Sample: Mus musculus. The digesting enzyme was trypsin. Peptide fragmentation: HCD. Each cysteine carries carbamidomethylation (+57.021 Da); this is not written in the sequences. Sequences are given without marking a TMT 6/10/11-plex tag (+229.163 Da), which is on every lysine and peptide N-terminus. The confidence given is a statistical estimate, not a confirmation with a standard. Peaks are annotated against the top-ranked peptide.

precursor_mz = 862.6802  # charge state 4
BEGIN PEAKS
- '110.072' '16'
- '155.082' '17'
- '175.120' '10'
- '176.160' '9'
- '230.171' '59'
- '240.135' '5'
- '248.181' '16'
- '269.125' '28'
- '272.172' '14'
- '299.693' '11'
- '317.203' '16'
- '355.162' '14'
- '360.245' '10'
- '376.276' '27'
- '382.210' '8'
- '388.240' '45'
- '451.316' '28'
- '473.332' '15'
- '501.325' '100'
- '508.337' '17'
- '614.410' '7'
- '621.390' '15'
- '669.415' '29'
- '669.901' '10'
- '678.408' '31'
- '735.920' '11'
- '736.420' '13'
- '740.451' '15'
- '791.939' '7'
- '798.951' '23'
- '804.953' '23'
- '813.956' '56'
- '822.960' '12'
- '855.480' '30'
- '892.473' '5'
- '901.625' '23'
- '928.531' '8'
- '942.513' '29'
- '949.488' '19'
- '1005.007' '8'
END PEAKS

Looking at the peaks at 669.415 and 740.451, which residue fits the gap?
Subtraction gives 71.036, which matches the residue mass of alanine (A) (71.037).

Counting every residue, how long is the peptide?
Residue count: 27.

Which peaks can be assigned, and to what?
376.276 y1 +K; 901.625 y4 +PAK; 451.316 y4(2+); 508.337 y5(2+) +N; 621.390 y7(2+) +PE; 678.408 y9(2+) +GG; 735.920 y10(2+) +D; 317.203 b1 +S; 388.240 b2 +A; 501.325 b3 +L; 669.415 b5 +PA; 740.451 b6 +A; 855.480 b7 +D; 942.513 b8 +S; 669.901 y9-NH3(2+); 949.488 y14-H3PO4(2+); 360.245 a2; 473.332 a3; 155.082 int PG; 240.135 int PAA; 269.125 int PGN; 355.162 int PAAD; 382.210 int PGNL; 230.171 intact tag; 736.420 y10(2+) M+1

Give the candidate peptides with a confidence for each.
SALPAADSPGNLEDS[Phospho]DQDGGPENPAKK
Assignment confidence: probable, 95%
Alternatives: nothing close

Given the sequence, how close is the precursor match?
Calculated m/z 862.6776 implies an error of +3.1 ppm.

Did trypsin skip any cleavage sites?
1 (after K26).

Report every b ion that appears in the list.
b1, b2, b3, b5, b6, b7 and b8.